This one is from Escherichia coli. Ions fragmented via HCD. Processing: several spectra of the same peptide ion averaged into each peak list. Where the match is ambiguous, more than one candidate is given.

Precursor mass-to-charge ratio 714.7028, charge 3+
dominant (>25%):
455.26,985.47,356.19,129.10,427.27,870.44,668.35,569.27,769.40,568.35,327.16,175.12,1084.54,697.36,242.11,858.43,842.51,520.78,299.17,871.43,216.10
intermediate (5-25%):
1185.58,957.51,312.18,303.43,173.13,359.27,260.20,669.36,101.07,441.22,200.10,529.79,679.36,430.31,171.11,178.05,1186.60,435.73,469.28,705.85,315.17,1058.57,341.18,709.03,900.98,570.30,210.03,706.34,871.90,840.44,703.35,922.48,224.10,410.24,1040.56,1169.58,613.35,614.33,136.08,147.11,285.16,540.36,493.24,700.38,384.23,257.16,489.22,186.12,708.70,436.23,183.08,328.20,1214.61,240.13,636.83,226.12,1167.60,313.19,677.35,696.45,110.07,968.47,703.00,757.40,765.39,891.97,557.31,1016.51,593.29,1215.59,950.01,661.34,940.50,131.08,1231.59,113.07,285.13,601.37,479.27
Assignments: y1 at 175.12, y2 at 312.18, y3 at 441.22, y4 at 569.27, y5 at 668.35, y6 at 769.40, y7 at 870.44, y7++ at 435.73, y8 at 985.47, y8++ at 493.24, y9 at 1084.54, y10 at 1185.58, y10++ at 593.29, y14++ at 765.39, y16++ at 922.48, b2 at 171.11, b3 at 299.17, b4 at 427.27, b5 at 613.35, b6 at 700.38, b7 at 757.40, b8 at 858.43, b9 at 957.51, b9++ at 479.27, b10 at 1058.57, b10++ at 529.79, b12++ at 636.83, y8-NH3 at 968.47, y10-H2O at 1167.60, b4-NH3 at 410.24, b8-H2O at 840.44, b9-NH3 at 940.50, b10-H2O at 1040.56, b10-H2O++ at 520.78, precursor-H2O+++ at 708.70, precursor-NH3+++ at 709.03, internal QK at 257.16, imm Q at 101.07, imm H at 110.07, y2 M+1 at 313.19, y7++ M+1 at 436.23, y5 M+1 at 669.36, y7 M+1 at 871.43, y10 M+1 at 1186.60
Candidate sequences:
1. IGQKWSGTVTVDTTVQEHR (prob. 99%)
Mods: none